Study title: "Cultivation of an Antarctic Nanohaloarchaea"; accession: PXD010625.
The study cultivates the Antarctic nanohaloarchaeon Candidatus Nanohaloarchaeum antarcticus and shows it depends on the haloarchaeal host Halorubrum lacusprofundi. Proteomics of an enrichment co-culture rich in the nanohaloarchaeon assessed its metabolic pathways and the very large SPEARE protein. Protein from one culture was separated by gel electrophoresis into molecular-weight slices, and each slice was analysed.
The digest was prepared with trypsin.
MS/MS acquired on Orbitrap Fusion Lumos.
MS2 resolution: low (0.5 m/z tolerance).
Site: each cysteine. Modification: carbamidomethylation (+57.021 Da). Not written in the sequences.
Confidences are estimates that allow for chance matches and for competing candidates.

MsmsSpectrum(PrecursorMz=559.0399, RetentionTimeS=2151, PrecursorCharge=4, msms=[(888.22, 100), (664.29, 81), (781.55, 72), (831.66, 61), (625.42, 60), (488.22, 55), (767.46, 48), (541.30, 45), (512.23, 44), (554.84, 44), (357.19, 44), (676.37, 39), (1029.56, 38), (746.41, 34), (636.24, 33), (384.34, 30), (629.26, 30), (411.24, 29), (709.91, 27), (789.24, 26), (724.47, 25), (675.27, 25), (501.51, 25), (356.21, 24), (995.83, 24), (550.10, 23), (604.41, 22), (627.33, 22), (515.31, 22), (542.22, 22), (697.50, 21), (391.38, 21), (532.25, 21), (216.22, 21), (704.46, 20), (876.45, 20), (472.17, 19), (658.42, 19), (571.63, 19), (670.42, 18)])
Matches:
- SGVSQLVDRTDYMGVLSHLR (70%)
- SGVSQLVDRTDFM(+15.99)GVLSHLR (30%)
Peaks accounted for, assuming the first:
ion	m/z
y4	512.23
y5	625.42
y7	781.55
y7++	391.38
y14++	831.66
y15++	888.22
y17++	995.83
y17+++	664.29
b9++	472.17
b14-H2O++	746.41
a3	216.22
y6 or y12++	724.47